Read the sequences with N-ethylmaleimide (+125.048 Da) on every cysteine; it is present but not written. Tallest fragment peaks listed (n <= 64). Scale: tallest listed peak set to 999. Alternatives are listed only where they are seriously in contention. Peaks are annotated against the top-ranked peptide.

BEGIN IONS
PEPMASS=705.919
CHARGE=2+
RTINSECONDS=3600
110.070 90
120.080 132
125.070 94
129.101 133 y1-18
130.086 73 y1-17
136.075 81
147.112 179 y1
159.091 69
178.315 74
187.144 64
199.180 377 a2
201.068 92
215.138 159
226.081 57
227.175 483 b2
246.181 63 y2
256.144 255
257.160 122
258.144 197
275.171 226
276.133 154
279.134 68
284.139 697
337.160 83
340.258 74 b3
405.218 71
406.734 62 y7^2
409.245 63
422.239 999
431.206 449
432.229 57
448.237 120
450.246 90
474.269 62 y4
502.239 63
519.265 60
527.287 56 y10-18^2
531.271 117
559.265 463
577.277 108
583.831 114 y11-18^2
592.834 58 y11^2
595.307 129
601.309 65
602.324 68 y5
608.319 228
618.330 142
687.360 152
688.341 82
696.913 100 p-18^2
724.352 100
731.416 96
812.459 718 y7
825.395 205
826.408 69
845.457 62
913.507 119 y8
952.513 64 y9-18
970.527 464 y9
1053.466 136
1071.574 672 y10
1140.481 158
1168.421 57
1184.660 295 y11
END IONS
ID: LLITGTPLQNNVK, confident
Molecular formula: C63H111N17O19
Backbone bonds with an ion: 9 of 12
Stretches of unproven order: P7-L8

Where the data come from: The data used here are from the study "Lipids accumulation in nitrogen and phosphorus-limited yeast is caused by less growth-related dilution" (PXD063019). The study's record names Yarrowia lipolytica and Rhodotorula toruloides. The sample: strain: IFO0880; material: cells; method: label-free data-dependent acquisition, Orbitrap Fusion Lumos. The peptides come from proteins digested with trypsin. Fragmentation used: HCD.